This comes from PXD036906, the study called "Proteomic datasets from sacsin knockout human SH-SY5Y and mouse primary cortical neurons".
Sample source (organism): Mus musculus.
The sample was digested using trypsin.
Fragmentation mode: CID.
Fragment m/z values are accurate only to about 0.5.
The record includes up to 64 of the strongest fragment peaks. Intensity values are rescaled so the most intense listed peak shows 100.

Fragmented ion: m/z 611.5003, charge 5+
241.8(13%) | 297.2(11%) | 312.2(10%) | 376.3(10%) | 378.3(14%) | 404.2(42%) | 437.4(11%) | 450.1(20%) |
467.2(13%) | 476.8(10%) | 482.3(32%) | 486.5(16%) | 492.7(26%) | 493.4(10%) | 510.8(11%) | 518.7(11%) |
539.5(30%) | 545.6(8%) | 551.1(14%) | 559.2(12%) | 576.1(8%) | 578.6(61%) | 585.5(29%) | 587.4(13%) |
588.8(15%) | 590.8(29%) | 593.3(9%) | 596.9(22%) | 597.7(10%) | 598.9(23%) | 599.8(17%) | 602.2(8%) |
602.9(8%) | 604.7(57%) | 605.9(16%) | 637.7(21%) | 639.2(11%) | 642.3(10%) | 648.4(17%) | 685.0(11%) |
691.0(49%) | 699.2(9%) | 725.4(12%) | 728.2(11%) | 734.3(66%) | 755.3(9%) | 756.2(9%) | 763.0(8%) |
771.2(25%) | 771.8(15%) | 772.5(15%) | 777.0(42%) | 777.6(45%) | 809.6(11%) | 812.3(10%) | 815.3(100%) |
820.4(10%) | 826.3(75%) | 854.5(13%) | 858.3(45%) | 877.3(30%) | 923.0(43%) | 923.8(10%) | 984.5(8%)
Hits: {"[TMT6plex]-GYQFEEENPLRDHPQPFEEGLHR": "99%"}
PTMs: a TMT 6/10/11-plex tag on the N-terminus
Precursor mass error: +0.7 ppm
Explained intensity: 39%
Bonds covered: 10 of 22
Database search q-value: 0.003
Protein match: Peroxisomal targeting signal 1 receptor (Pex5, O09012)
Order not shown by the fragments: G1-Y2, E6-L10, R11-H13, P14-Q15, P16-E18, G20-L21, H22-R23
Peak labels: 312.2 -> y2 | 482.3 -> y4 | 241.8 -> y4(2+) | 984.5 -> y8 | 809.6 -> y13(2+) | 734.3 -> y18(3+) | 777.0 -> y19(3+) | 826.3 -> y20(3+) | 450.1 -> b2 | 725.4 -> b4 | 923.0 -> b13(2+) | 815.3 -> b18(3+) | 858.3 -> b19(3+) | 593.3 -> y5-H2O | 691.0 -> b15(3+) or y17(3+) | 854.5 -> b5 or b12(2+)